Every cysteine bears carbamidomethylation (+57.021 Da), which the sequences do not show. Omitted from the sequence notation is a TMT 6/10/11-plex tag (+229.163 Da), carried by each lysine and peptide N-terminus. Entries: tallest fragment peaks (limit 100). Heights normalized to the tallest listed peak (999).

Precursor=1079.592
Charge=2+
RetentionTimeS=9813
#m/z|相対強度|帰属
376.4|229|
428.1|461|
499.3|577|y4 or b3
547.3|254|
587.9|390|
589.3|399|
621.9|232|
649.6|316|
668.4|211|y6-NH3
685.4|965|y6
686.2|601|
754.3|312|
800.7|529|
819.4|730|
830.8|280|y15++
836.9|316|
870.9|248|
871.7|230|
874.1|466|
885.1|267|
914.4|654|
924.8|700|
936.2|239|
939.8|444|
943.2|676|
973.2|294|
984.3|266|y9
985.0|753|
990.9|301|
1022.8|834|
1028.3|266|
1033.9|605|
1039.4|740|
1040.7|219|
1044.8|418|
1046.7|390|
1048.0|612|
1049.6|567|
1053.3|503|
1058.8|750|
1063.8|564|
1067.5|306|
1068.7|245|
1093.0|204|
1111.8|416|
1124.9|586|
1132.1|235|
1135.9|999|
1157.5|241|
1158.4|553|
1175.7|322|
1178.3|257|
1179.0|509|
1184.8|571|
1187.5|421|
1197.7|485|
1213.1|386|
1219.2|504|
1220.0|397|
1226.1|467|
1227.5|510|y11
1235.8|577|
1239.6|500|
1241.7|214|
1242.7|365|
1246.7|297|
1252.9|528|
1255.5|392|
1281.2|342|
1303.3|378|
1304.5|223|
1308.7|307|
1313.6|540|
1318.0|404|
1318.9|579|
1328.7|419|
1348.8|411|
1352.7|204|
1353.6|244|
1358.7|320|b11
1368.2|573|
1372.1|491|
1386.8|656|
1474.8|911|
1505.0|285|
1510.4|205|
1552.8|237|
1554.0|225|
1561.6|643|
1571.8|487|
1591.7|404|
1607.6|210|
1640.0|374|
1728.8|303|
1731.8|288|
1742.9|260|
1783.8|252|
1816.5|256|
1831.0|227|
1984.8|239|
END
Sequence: VVAVGYINEAIDEGNPLR
Conf.: 90%
Modifications: only the fixed ones
Molecular formula: C93[13C]4H157N24[15N]O30
Share of listed intensity explained: 7%
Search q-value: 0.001
Species: Homo sapiens
Neutral mass: 2157.169 Da

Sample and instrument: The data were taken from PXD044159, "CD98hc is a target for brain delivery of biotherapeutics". Taxonomy: Homo sapiens. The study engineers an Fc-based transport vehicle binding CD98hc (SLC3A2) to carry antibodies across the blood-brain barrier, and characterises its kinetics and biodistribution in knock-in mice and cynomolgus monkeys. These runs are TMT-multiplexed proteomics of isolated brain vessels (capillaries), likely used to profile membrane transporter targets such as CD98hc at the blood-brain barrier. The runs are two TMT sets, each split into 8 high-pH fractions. Protease for the digest: trypsin. Measured on Orbitrap Fusion (CID). The fragment scans are low resolution (about ±0.5 m/z).